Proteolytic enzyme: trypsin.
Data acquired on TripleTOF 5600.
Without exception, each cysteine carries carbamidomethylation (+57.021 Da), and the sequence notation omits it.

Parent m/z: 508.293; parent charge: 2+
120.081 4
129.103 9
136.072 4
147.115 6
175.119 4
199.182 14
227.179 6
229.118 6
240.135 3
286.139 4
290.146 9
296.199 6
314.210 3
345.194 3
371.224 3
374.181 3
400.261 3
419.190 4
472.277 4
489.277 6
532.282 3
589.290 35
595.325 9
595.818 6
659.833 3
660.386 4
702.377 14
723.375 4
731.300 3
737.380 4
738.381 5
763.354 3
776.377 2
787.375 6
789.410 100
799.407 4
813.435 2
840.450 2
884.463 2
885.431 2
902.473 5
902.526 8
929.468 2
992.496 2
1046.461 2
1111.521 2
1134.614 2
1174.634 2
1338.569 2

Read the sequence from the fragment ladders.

With a charge of 2+, the precursor at m/z 508.293 amounts to 1014.571 Da as a neutral molecule.

y ions read from the C-terminal end; the starting point is water plus a proton (19.018):
y1 175.119: +156.101 = R
y2 290.146: +115.027 = D
y3 419.190: +129.044 = E
y4 532.282: +113.092 = L/I
y5 589.290: +57.008 = G
y6 702.377: +113.087 = L/I
y7 789.410: +87.033 = S
MH+ minus the last y ion: 226.17 = a gap consistent with L/I + L/I

b series from the N-terminal end, starting value H+ (1.007):
b2 227.179: +226.172 = a gap consistent with L/I + L/I
b3 314.210: +87.031 = S

Result: (226.172 Da)SLGLEDR, incomplete where a mass is shown. L is written for L/I.

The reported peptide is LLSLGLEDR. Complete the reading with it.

LL accounts for the 226.172 gap (calc. 226.168).
The peptide's calculated mass is 1014.571 Da.

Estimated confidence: 0.99
Annotated peaks: 175.119 (y1), 199.182 (a2), 227.179 (b2), 290.146 (y2), 296.199 (b3-H2O), 314.210 (b3), 419.190 (y3), 532.282 (y4), 589.290 (y5), 702.377 (y6), 789.410 (y7)